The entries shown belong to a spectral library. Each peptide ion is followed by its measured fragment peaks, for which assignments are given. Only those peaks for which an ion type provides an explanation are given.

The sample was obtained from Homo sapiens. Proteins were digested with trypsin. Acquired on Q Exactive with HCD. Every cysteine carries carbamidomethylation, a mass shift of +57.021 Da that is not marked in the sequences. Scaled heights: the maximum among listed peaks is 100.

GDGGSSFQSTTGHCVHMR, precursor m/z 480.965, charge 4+
[145.063, 37%] [a2]  [147.077, 23%] [int SS-CO]  [157.062, 9%] [int SS-H2O]  [173.058, 54%] [b2]  [175.072, 17%] [int SS]  [175.121, 39%] [y1]  [195.088, 9%] [int GH]  [202.085, 9%] [a3]  [306.161, 18%] [y2]  [420.194, 34%] [y6²⁺]
[443.219, 23%] [y3]  [448.707, 29%] [y7²⁺]  [499.231, 43%] [y8²⁺]  [542.289, 21%] [y4]  [549.741, 33%] [y9²⁺]  [584.266, 19%] [y10-H2O²⁺]  [590.218, 10%] [b7-H2O]  [593.274, 100%] [y10²⁺]  [648.287, 28%] [y11-H2O²⁺]  [648.789, 80%] [y11-NH3²⁺]
[657.298, 33%] [y11²⁺]  [702.326, 48%] [y5]  [730.829, 26%] [y12²⁺]  [774.348, 11%] [y13²⁺]  [896.411, 33%] [y7]  [997.434, 16%] [y8]
Probability correct: 99%

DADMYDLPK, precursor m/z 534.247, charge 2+
[84.082, 31%] [K-NH3 immonium]  [86.097, 100%] [L/I immonium]  [88.041, 8%] [a1]  [104.054, 24%] [M immonium]  [129.104, 67%] [y1-H2O]  [130.087, 21%] [y1-NH3]  [136.077, 88%] [Y immonium]  [147.115, 49%] [y1]  [159.078, 70%] [a2]  [187.073, 34%] [b2]
[244.169, 45%] [y2]  [302.104, 14%] [b3]  [357.253, 65%] [y3]  [454.276, 8%] [y4-H2O]  [472.284, 10%] [y4]  [525.173, 7%] [int DMYD]  [635.344, 16%] [y5]  [766.385, 13%] [y6]  [881.409, 16%] [y7]
Probability correct: 99%

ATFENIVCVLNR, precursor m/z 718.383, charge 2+
[102.056, 9%] [E immonium]  [120.082, 100%] [F immonium]  [173.094, 7%] [b2]  [175.120, 22%] [y1]  [289.165, 21%] [y2]  [378.169, 7%] [int TFE]  [391.167, 12%] [int FEN]  [402.249, 11%] [y3]  [661.352, 42%] [y5]  [760.423, 71%] [y6]
[873.503, 19%] [y7]  [987.549, 34%] [y8]
Probability correct: 99%

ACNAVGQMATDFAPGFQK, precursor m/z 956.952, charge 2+
[147.115, 7%] [y1]  [186.089, 7%] [int NA]  [232.077, 21%] [b2]  [258.150, 6%] [y2-NH3]  [275.176, 5%] [y2]  [285.159, 10%] [int NAV]  [346.123, 26%] [b3]  [417.159, 42%] [b4]  [422.247, 5%] [y3]  [430.216, 10%] [int PGFQ]
[479.265, 5%] [y4]  [499.207, 7%] [b5-NH3]  [516.231, 10%] [b5]  [576.321, 100%] [y5]  [647.366, 14%] [y6]  [684.289, 4%] [b7-NH3]  [701.310, 5%] [b7]  [794.432, 12%] [y7]  [909.457, 9%] [y8]  [1010.502, 13%] [y9]
[1081.550, 20%] [y10]  [1212.607, 19%] [y11]  [1380.634, 5%] [y13-NH3]  [1397.659, 49%] [y13]  [1496.746, 11%] [y14]  [1567.791, 4%] [y15]
Probability correct: 99%

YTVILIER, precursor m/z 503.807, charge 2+
[72.082, 39%] [V immonium]  [74.061, 5%] [T immonium]  [84.046, 9%] [E-H2O immonium]  [86.097, 100%] [L/I immonium]  [102.056, 8%] [E immonium]  [136.077, 40%] [Y immonium]  [175.121, 13%] [y1]  [237.128, 16%] [a2]  [247.109, 12%] [b2-H2O]  [265.122, 7%] [b2]
[346.182, 7%] [b3-H2O]  [417.251, 7%] [y3]  [530.339, 17%] [y4]  [643.423, 23%] [y5]  [742.494, 22%] [y6]  [843.533, 8%] [y7]
Probability correct: 99%